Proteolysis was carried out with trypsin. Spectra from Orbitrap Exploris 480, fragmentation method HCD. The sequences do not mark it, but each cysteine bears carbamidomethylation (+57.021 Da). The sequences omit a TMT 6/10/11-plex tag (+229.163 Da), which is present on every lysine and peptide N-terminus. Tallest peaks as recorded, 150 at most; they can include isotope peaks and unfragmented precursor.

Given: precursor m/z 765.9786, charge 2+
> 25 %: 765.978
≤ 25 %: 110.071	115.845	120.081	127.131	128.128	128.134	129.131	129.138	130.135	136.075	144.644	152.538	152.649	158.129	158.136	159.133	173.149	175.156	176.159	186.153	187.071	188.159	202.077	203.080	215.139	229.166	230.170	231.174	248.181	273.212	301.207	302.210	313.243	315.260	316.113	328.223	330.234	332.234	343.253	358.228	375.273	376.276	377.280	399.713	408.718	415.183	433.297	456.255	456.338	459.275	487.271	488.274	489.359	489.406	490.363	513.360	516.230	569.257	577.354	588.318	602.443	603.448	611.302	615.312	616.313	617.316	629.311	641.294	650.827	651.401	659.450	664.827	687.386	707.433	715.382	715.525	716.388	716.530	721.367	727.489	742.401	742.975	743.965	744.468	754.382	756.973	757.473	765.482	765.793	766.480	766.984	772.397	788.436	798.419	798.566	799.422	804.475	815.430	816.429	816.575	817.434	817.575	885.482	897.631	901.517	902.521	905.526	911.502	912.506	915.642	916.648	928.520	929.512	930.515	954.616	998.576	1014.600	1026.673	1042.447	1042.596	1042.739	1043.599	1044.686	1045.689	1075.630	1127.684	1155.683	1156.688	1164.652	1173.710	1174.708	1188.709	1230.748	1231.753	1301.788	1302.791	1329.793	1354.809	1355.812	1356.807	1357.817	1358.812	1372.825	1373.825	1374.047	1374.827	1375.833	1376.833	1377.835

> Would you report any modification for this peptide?
None to report.

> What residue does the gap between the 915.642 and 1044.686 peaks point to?
With a residue mass of 129.043, glutamate (E) matches the gap of 129.044.

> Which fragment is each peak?
127.131 = tag reporter, 128.128 = tag reporter, 128.134 = tag reporter, 129.131 = tag reporter, 129.138 = tag reporter, 130.135 = tag reporter, 187.071 = int(GE), 215.139 = int(TI), 230.170 = tag ion, 231.174 = tag ion+i, 273.212 = a1, 301.207 = b1, 302.210 = b1+i, 316.113 = int(GEE), 328.223 = int(TII), 330.234 = a2, 358.228 = b2, 376.276 = y1, 377.280 = y1+i, 415.183 = int(GEEV), 459.275 = a3, 487.271 = b3, 488.274 = b3+i, 489.359 = y2, 490.363 = y2+i, 588.318 = a4, 602.443 = y3, 603.448 = y3+i, 616.313 = b4, 617.316 = b4+i, 687.386 = a5, 715.382 = b5, 715.525 = y4, 716.388 = b5+i, 716.530 = y4+i, 756.973 = prec-H2O^2, 757.473 = prec-H2O^2+i, 765.978 = prec^2, 766.480 = prec^2+i, 766.984 = prec^2+2i, 788.436 = a6, 798.419 = b6-H2O, 798.566 = y5-H2O, 799.422 = b6-H2O+i, 816.429 = b6, 816.575 = y5, 817.434 = b6+i, 817.575 = y5+i, 897.631 = y6-H2O, 901.517 = a7, 902.521 = a7+i, 911.502 = b7-H2O, 912.506 = b7-H2O+i, 915.642 = y6, 916.648 = y6+i, 929.512 = b7, 930.515 = b7+i, 1014.600 = a8, 1026.673 = y7-H2O, 1042.596 = b8, 1043.599 = b8+i, 1044.686 = y7, 1045.689 = y7+i, 1127.684 = a9, 1155.683 = b9, 1156.688 = b9+i, 1230.748 = y9, 1231.753 = y9+i

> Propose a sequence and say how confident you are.
AGEEVTIILK
Posterior probability: 0.99

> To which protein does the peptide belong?
Elongation factor P (efp, A0A1Z3W3X7, Chryseobacterium indologenes), residues 106 to 115; the same sequence is also encoded elsewhere (other genes: 1).